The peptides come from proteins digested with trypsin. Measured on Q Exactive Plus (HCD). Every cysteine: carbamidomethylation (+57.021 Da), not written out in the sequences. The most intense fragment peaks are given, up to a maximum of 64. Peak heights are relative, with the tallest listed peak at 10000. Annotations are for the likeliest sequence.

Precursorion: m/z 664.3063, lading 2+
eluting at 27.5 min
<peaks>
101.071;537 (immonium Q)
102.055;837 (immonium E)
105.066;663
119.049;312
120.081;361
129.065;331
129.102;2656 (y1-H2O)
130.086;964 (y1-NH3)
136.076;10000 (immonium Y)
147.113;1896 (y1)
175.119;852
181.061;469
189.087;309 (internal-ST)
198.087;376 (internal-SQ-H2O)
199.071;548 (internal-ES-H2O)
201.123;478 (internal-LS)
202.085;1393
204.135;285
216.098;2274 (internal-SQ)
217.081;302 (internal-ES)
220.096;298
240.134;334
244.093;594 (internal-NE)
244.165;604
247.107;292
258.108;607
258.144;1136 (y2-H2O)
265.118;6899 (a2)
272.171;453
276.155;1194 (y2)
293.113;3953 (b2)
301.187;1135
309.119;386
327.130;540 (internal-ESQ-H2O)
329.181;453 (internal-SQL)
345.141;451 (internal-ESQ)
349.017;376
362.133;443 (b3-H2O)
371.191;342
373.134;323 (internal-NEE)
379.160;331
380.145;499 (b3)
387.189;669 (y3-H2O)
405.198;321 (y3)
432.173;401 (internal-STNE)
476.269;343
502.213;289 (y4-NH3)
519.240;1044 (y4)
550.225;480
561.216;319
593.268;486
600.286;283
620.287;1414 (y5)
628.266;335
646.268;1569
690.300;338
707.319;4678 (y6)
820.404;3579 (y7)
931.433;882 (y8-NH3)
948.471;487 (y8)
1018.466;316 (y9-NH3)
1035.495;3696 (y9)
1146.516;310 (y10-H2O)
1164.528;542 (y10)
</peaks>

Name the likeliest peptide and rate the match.
YESQLSTNEEK (99%)

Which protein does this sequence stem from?
Zinc transporter ZIP6 (SLC39A6, Q13433), residues 473 to 483.

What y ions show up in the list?
y1, y2, y3, y4, y5, y6, y7, y8, y9 and y10.

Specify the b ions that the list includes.
b2 and b3.